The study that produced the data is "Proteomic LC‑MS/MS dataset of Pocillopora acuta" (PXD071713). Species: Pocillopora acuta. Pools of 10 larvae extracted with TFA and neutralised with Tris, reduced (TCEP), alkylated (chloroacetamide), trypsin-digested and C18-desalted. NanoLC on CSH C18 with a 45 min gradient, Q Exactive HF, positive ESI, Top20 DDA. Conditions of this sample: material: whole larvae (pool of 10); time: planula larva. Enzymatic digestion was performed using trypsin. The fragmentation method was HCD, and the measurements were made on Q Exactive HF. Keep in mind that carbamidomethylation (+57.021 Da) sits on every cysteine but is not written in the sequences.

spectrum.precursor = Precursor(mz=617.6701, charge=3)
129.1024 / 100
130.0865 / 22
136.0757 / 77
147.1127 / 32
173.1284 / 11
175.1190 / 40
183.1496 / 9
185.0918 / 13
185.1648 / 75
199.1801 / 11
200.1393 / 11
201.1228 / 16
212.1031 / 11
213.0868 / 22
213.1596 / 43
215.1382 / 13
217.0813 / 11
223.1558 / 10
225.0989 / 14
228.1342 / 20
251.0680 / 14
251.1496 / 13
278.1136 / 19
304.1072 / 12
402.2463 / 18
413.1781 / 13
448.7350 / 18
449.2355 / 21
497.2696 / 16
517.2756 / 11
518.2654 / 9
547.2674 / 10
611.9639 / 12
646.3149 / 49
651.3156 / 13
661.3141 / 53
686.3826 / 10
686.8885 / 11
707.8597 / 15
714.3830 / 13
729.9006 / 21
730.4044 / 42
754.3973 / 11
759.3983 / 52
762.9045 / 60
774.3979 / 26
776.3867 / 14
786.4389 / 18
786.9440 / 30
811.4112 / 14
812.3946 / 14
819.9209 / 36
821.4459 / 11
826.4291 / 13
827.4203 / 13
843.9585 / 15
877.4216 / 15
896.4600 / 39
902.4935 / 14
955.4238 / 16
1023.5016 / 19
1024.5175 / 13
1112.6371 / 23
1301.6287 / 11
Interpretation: VLNPNSNPIKLPDASSGK 99%
Mods: none
Formula: C80H135N23O27
Explained intensity: 38%
Precursor neutral mass: 1849.988 Da
Residues whose order the peaks leave open: V1-L2, N5-N7, P8-I9, P12-D13, A14-G17
Peak labels: {"y(1)": 147.11, "y(5)": 449.24, "y(7)": 661.31, "y(8)": 774.40, "y(9)": 902.49, "y(11)": 1112.64, "y(14)(2+)": 714.38, "y(15)(2+)": 762.90, "y(16)(2+)": 819.92, "b(2)": 213.16, "y(1)-H2O": 129.10, "y(1)-NH3": 130.09, "y(15)-NH3(2+)": 754.40, "y(16)-NH3(2+)": 811.41, "a(2)": 185.16, "NPNS internal": 413.18}